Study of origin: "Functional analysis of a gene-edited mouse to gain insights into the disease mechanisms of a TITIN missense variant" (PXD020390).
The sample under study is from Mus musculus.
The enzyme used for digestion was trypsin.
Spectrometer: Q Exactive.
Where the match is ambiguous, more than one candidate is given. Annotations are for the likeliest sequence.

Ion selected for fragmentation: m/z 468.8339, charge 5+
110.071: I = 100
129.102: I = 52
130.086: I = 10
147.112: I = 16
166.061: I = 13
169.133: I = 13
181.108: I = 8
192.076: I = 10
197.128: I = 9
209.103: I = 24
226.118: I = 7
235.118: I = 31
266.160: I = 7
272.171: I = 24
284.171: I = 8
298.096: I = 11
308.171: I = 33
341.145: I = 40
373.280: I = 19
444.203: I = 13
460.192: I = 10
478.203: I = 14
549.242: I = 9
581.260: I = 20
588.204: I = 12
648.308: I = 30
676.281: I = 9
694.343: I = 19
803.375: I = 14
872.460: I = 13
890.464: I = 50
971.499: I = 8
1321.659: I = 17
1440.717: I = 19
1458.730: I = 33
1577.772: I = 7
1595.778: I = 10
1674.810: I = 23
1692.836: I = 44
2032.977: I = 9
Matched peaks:
- y(1) +K, 147.112
- y(2) +H, 284.171
- y(3) +C(cam), 444.203
- y(4) +H, 581.260
- y(5) +I, 694.343
- y(7) +PV, 890.464
- y(11), 1321.659
- y(12) +H, 1458.730
- y(13) +H, 1595.778
- y(14) +P, 1692.836
- y(17) +PQD, 2032.977
- b(3) +VAH, 308.171
- b(6) +PQD, 648.308
- y(1)-H2O, 129.102
- y(1)-NH3, 130.086
- y(2)-H2O, 266.160
- y(12)-H2O, 1440.717
- y(13)-H2O, 1577.772
- y(14)-H2O, 1674.810
- internal-PV-CO, 169.133
- internal-AH-CO, 181.108
- internal-PV, 197.128
- internal-AH, 209.103
- internal-PQ, 226.118
- internal-HP, 235.118
- internal-HC(cam), 298.096
- internal-PQD, 341.145
- internal-HPQD, 478.203
- imm H, 110.071
Possible identities:
1) VAHPQDPHHSSEKPVIHC(cam)HK (very strong)
Mods: carbamidomethylation on C18
Chemical formula: C101H154N34O29S
Taxon: Mus musculus